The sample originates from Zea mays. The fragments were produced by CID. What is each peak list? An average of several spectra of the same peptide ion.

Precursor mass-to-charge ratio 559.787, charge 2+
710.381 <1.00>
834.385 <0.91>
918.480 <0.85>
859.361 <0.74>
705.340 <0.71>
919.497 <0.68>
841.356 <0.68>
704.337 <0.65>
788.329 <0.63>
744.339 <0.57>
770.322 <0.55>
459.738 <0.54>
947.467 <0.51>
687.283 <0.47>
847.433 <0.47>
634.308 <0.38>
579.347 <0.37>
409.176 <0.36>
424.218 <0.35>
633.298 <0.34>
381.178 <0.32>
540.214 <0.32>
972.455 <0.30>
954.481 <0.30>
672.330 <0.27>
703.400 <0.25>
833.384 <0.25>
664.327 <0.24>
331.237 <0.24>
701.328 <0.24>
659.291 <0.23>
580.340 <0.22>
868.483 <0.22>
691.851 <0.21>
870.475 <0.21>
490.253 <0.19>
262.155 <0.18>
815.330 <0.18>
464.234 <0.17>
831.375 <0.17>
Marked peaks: 710.38 is y6, 918.48 is y8, 859.36 is b8, 919.50 is y8 13C, 841.36 is b8-H2O, 788.33 is b7, 770.32 is b7-H2O, 459.74 is y8^2+, 687.28 is b6, 847.43 is y7, 579.35 is y5, 409.18 is b4, 424.22 is y7^2+, 381.18 is a4, 540.21 is b5, 972.46 is b9, 331.24 is y3, 659.29 is a6, 831.38 is a8
Match: AEAHMFTALK
Estimated confidence: 0.99
Other candidates: nothing close
Mods: none; Chemical formula: C50H79N13O14S; Calculated monoisotopic mass: 1117.5590 Da; Cleavages seen: 8 of 9